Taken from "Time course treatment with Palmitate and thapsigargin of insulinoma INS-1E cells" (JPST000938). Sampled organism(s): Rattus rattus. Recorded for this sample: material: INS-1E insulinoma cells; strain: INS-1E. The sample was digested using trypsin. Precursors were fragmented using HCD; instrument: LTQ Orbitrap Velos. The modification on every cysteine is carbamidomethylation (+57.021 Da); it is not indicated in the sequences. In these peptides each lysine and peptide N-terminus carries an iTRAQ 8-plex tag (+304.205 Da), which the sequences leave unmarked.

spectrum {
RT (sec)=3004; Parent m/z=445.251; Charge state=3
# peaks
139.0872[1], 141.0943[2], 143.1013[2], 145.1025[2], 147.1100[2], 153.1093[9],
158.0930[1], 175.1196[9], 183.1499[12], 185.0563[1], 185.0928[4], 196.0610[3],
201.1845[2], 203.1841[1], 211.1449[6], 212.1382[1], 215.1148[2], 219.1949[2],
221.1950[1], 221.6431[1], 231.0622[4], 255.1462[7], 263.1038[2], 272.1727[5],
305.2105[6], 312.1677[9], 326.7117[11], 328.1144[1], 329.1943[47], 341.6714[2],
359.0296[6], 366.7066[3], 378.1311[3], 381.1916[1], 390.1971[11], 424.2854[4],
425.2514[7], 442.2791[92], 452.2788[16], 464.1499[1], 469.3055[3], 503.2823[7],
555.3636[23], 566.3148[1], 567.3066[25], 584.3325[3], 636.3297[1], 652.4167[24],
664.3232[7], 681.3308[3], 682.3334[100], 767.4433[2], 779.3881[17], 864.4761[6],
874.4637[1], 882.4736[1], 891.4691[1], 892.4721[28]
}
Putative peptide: FDDPLLGPR (confident)
Elemental formula: C54[13C]7H96N15[15N]O17; Calculated monoisotopic mass: 1332.7345 Da; Cleavages seen: 8 of 8; From protein: Leucine--tRNA ligase, cytoplasmic (Lars1, Q5PPJ6); Position in protein: 1120-1128; Observed mass: 1332.731 Da
Interpreted peaks:
* 682.3334 = b3+
* 442.2791 = y4+
* 329.1943 = y3+
* 892.4721 = b5+
* 567.3066 = b2+
* 652.4167 = y6+
* 555.3636 = y5+
* 779.3881 = b4+
* 452.2788 = b1+
* 183.1499 = int PL-CO
* 326.7117 = y6++
* 312.1677 = y3-NH3+
* 175.1196 = y1+
* 664.3232 = b3-H2O+
* 255.1462 = y2-NH3+
* 425.2514 = y4-NH3+
* 305.2105 = tag ion
* 211.1449 = int PL
* 864.4761 = a5+
* 272.1727 = y2+
* 231.0622 = int DD
* 424.2854 = a1+
* 767.4433 = y7+
* 882.4736 = y8+
* 221.6431 = y4++
* 158.0930 = y1-NH3+
* 874.4637 = b5-H2O+
* 328.1144 = int DDP